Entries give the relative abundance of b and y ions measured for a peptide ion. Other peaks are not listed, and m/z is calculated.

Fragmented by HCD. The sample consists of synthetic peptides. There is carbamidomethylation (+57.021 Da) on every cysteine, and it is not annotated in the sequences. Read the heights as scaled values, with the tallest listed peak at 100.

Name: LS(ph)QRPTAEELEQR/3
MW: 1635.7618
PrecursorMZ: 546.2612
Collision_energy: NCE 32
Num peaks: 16
175.1190 36 y1
273.1557 8 y4^2
281.0897 5 b2
303.1775 88 y2
382.1786 28 b6^2
432.2201 81 y3
482.2184 5 b8^2
545.3042 100 y4
614.8177 19 y10^2
674.3468 86 y5
678.8469 55 y11^2
763.3499 7 b6
803.3893 42 y6
874.4265 21 y7
975.4742 11 y8
1072.5270 40 y9

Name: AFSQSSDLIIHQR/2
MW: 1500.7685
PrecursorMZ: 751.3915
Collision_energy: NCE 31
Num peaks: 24
175.1190 25 y1
219.1128 47 b2
303.1775 29 y2
306.1448 9 b3
434.2034 2 b4
440.2365 67 y3
491.2774 2 y8^2
521.2354 3 b5
534.7935 5 y9^2
553.3205 61 y4
598.8228 5 y10^2
642.3387 34 y11^2
666.4045 35 y5
715.8730 7 y12^2
723.2944 5 b7
779.4886 34 y6
836.3785 5 b8
894.5156 27 y7
949.4625 3 b9
981.5476 54 y8
1068.5796 100 y9
1196.6382 17 y10
1199.6055 3 b11
1283.6703 37 y11

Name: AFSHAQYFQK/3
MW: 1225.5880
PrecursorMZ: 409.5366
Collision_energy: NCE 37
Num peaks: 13
147.1128 100 y1
219.1128 17 b2
275.1714 57 y2
422.2398 76 y3
443.2037 48 b4
461.2325 40 y7^2
504.7485 10 y8^2
514.2408 12 b5
585.3031 47 y4
642.2994 7 b6
713.3617 16 y5
784.3988 62 y6
921.4577 5 y7

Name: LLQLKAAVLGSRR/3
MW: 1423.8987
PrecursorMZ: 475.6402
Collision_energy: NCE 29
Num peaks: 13
175.1190 4 y1
227.1754 11 b2
294.6824 1 y5^2
355.2340 9 b3
379.7352 2 y7^2
415.2538 11 y8^2
468.3181 1 b4
475.2736 10 y4
479.3012 29 y9^2
535.8433 46 y10^2
588.3576 1 y5
599.8726 100 y11^2
656.4146 16 y12^2

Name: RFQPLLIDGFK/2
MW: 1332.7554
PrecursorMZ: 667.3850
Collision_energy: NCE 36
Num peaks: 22
147.1128 61 y1
294.1812 22 y2
304.1768 4 b2
321.6897 10 b5^2
351.2027 72 y3
378.2318 8 b6^2
432.2354 26 b3
434.7738 2 b7^2
466.2296 29 y4
529.2881 1 b4
579.3137 15 y5
642.3722 34 b5
692.3978 7 y6
755.4563 62 b6
805.4818 1 y7
868.5403 24 b7
902.5346 11 y8
983.5673 100 b8
1030.5931 1 y9
1040.5887 67 b9
1177.6616 5 y10
1187.6571 25 b10

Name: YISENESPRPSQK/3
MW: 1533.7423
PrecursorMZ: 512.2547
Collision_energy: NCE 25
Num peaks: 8
277.1547 7 b2
521.7675 4 y9^2
586.2888 3 y10^2
629.8047 100 y11^2
630.7964 14 b11^2
686.3468 8 y12^2
712.4100 1 y6
799.4421 1 y7